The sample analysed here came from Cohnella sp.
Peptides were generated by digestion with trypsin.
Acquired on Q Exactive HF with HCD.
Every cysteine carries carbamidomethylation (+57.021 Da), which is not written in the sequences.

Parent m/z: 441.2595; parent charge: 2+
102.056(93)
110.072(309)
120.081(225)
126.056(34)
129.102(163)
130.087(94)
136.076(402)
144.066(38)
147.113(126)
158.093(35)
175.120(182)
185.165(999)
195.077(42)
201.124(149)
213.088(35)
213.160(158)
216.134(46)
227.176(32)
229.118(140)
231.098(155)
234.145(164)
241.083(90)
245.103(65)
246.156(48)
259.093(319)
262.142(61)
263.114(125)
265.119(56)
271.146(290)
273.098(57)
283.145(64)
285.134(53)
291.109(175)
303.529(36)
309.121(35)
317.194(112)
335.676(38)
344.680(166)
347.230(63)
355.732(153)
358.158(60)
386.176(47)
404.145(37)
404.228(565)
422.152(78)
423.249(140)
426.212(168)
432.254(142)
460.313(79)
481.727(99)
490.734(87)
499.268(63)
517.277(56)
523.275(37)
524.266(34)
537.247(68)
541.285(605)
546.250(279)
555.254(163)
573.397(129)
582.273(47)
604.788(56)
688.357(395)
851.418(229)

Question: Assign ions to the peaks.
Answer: 147.113 = y1, 234.145 = y2, 347.230 = y3, 460.313 = y4, 573.397 = y5, 355.732 = y6^2, 309.121 = b2, 129.102 = y1-H2O, 130.087 = y1-NH3, 216.134 = y2-H2O, 291.109 = b2-H2O, 517.277 = b4-H2O, 144.066 = a1, 432.254 = precursor-H2O^2, 102.056 = immonium E, 110.072 = immonium H

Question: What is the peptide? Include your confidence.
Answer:
1. (+42.01)-EHILLSK, fairly confident, 85%